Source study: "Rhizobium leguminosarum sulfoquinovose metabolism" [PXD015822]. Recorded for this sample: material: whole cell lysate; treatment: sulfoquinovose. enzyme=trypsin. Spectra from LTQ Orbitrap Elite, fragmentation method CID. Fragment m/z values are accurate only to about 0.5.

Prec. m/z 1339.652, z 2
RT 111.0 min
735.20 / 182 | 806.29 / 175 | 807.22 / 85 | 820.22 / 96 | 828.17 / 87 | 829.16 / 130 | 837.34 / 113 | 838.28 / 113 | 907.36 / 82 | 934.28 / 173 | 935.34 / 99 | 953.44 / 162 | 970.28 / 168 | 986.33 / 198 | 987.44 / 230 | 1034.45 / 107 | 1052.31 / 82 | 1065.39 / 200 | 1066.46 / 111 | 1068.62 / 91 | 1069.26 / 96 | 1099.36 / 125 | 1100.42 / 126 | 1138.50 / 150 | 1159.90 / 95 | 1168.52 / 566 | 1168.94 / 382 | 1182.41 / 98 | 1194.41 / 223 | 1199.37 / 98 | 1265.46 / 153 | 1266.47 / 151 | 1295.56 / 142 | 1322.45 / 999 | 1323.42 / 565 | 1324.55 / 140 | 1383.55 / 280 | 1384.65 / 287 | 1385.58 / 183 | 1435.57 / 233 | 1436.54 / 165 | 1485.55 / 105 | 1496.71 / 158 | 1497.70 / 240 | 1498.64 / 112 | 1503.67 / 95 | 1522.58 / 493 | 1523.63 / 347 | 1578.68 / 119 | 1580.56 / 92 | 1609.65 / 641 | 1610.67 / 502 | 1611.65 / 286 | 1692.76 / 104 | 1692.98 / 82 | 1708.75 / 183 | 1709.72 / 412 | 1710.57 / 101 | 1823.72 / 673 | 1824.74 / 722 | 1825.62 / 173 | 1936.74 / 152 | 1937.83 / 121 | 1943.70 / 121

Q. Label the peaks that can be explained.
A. 735.20 -> y7, 806.29 -> y8 +A, 934.28 -> y9 +Q, 1065.39 -> y10 +M, 1194.41 -> y11 +E, 1265.46 -> y12 +A, 1322.45 -> y13 +G, 1435.57 -> y14 +L, 1522.58 -> y15 +S, 1609.65 -> y16 +S, 1708.75 -> y17 +V, 1823.72 -> y18 +D, 1936.74 -> y19 +I, 970.28 -> b9, 1943.70 -> b19, 837.34 -> b8-H2O, 838.28 -> b8-NH3, 953.44 -> b9-NH3, 1138.50 -> b11-H2O, 807.22 -> y8 M+1, 935.34 -> y9 M+1, 1066.46 -> y10 M+1, 1266.47 -> y12 M+1, 1323.42 -> y13 M+1, 1436.54 -> y14 M+1, 1523.63 -> y15 M+1, 1610.67 -> y16 M+1, 1824.74 -> y18 M+1, 1937.83 -> y19 M+1

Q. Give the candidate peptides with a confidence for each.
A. IGNQDLTIDVSSLGAEMQALTSSDGR - high

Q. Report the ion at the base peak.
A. The ion at m/z 1322.45 is y13, corresponding to the last 13 residues (GAEMQALTSSDGR), charge 1+.

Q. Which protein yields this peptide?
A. Aldose epimerase (A4A59_16215, A0A154IJQ2, Rhizobium leguminosarum), residues 7 to 32 (shared; other genes: 2).

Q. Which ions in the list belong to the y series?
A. y7, y8, y9, y10, y11, y12, y13, y14, y15, y16, y17, y18 and y19.

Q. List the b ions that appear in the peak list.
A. b9 and b19.